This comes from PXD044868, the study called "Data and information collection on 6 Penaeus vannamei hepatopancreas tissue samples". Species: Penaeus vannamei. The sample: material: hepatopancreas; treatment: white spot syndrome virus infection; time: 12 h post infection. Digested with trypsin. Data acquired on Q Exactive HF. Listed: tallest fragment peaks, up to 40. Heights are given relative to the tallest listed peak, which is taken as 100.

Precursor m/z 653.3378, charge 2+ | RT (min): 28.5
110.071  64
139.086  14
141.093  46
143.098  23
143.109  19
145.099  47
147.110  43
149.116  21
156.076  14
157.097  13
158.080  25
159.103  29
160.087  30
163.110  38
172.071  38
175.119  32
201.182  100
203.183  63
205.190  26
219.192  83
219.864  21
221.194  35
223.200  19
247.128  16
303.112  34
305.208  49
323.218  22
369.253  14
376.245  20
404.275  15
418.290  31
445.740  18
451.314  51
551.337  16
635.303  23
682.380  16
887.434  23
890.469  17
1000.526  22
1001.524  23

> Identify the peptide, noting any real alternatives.
GNMIHAC[Carbamidomethyl]AK[iTRAQ8plex]
Probability correct: 98%

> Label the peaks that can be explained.
451.314 -> y1, 682.380 -> y3, 890.469 -> y5, 445.740 -> y5^2, 172.071 -> b2, 303.112 -> b3, 110.071 -> imm(H), 305.208 -> intact tag

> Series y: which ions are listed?
y1, y3 and y5.

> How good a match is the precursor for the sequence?
Calculation gives m/z 653.3391, hence an error of -2.0 ppm.